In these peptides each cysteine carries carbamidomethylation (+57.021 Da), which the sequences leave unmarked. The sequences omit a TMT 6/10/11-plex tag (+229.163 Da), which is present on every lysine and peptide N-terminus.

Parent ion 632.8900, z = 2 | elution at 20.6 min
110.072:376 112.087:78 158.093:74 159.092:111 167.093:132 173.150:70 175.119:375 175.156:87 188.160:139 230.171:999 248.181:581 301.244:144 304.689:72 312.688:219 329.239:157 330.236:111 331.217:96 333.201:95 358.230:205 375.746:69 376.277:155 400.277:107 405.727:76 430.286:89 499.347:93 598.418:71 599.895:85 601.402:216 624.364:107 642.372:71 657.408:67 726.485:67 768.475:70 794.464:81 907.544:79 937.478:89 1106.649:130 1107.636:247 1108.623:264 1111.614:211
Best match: QLHGLLQAR
P(correct): 99%
Modifications: only the fixed ones; Calculated mass: 1263.7614 Da; Mass error: +3.2 ppm; Explained intensity: 39%; Cleavages seen: 5 of 8; From protein: Multiple inositol polyphosphate phosphatase 1 (MINPP1, Q9UNW1); Protein positions: 104-112; Taxon: Homo sapiens; Precursor neutral mass: 1263.765 Da; Order not shown by the fragments: L5-A8
Peak assignments:
110.072 376 immonium H
112.087 78 immonium R-NH3
158.093 74 y1-NH3
159.092 111 ?
167.093 132 ?
173.150 70 ?
175.119 375 y1
175.156 87 ?
188.160 139 ?
230.171 999 tag ion
248.181 581 ?
301.244 144 ?
304.689 72 ?
312.688 219 ?
329.239 157 ?
330.236 111 a1
331.217 96 ?
333.201 95 b4²⁺
358.230 205 b1
375.746 69 ?
376.277 155 ?
400.277 107 ?
405.727 76 ?
430.286 89 ?
499.347 93 ?
598.418 71 ?
599.895 85 ?
601.402 216 ?
624.364 107 ?
642.372 71 ?
657.408 67 y6
726.485 67 ?
768.475 70 ?
794.464 81 y7
907.544 79 y8
937.478 89 ?
1106.649 130 ?
1107.636 247 ?
1108.623 264 ?
1111.614 211 ?

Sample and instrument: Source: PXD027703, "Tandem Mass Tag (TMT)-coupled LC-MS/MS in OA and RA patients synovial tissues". Derived from Homo sapiens. Cleaved with trypsin. Instrument and fragmentation method: Q Exactive, HCD.